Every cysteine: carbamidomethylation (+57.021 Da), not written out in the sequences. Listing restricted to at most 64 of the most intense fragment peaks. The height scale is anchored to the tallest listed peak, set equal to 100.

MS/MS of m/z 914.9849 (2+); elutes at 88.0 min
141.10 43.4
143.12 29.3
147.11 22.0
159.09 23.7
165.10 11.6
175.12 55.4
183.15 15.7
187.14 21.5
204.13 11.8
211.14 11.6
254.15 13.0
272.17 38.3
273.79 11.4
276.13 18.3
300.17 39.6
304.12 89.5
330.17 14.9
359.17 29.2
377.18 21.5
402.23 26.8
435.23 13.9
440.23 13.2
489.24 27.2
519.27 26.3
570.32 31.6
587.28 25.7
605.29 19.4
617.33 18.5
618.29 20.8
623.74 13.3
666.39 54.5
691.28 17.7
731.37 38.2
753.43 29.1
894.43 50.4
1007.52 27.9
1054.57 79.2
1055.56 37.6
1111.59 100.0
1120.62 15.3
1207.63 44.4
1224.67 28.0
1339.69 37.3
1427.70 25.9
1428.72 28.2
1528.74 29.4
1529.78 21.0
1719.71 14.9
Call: AGFTIDLGPGFSPPTPVR
P(correct): 99%
Elemental formula: C85H129N21O24
Monoisotopic mass: 1827.9519 Da
Error: +1.8 ppm
Cleavages seen: 9 of 17
Labelled peaks:
1111.59  y_11
1054.57  y_10
175.12  y_1
666.39  y_6
1339.69  y_13
359.17  b_4-H2O
753.43  y_7
1224.67  y_12
519.27  y_10-NH3++
587.28  b_6-H2O
377.18  b_4
605.29  b_6
276.13  b_3
330.17  int. TID
Likely also present: LWTGYSLLYLEGQER (2+), giving b_2 300.17, y_4 489.24, y_6 731.37, y_7 894.43, y_8 1007.52, y_10 1207.63

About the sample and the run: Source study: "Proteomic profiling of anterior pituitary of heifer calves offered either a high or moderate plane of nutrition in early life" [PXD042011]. Sample species: Bos taurus. Sample conditions: material: anterior pituitary; time: 21 weeks of age. The sample was digested using trypsin. Fragmentation by HCD; spectra measured on Q Exactive HF.